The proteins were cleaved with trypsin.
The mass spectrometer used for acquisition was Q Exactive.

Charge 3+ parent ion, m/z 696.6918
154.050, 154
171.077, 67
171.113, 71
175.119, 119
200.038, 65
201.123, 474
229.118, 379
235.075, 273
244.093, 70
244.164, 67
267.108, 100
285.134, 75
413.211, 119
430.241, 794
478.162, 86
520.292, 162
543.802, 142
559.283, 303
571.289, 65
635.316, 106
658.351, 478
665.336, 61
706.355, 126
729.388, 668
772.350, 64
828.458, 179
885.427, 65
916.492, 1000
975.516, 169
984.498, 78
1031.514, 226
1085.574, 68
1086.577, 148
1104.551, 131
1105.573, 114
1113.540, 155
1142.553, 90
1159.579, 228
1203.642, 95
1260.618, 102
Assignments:
175.119: y1 +R
430.241: y4 +PAS
559.283: y5 +E
658.351: y6 +V
729.388: y7 +A
828.458: y8 +V
975.516: y9 +F
1203.642: y11 +VE
229.118: b2 +DL
885.427: b8
984.498: b9 +V
1113.540: b10 +E
1260.618: b11 +F
413.211: y4-NH3
201.123: a2
171.113: LG internal
244.093: EN internal
First choice: DLLGDENKVEFVAVEPASR [near certain]
Bonds covered: 10 of 18
Observed mass: 2087.054 Da
Likely interfering peptide: SM[Oxidation]QDPIADMLTR [z=2] - b2 235.075, b4 478.162, y4 520.292, y5 635.316, y6 706.355, y8 916.492, y9 1031.514, y10 1159.579